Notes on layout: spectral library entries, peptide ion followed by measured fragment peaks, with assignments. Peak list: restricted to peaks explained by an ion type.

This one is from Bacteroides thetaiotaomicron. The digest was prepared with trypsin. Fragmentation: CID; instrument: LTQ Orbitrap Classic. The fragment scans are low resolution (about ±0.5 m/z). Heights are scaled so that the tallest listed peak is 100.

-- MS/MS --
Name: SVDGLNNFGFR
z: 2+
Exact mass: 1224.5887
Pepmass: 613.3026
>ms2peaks
{175.1, 2} (y1);
{302.3, 5} (b3);
{322.3, 9} (y2);
{379.3, 28} (y3);
{380.3, 2} (y3 M+1);
{444.3, 3} (a5);
{472.3, 6} (b5);
{511.5, 23} (y9-H2O++);
{520.4, 100} (y9++);
{526.3, 23} (y4);
{527.4, 2} (y4 M+1);
{604.3, 38} (precursor-H2O++);
{640.4, 20} (y5);
{641.4, 4} (y5 M+1);
{683.3, 7} (b7-NH3);
{700.3, 5} (b7);
{754.4, 66} (y6);
{755.5, 10} (y6 M+1);
{829.4, 4} (b8-H2O);
{830.3, 10} (b8-NH3);
{847.4, 5} (b8);
{867.5, 8} (y7);
{887.4, 3} (b9-NH3);
{924.5, 20} (y8);
{925.6, 4} (y8 M+1);
{1022.6, 4} (y9-NH3);
{1039.6, 59} (y9);
{1040.6, 10} (y9 M+1)
P(correct): 0.99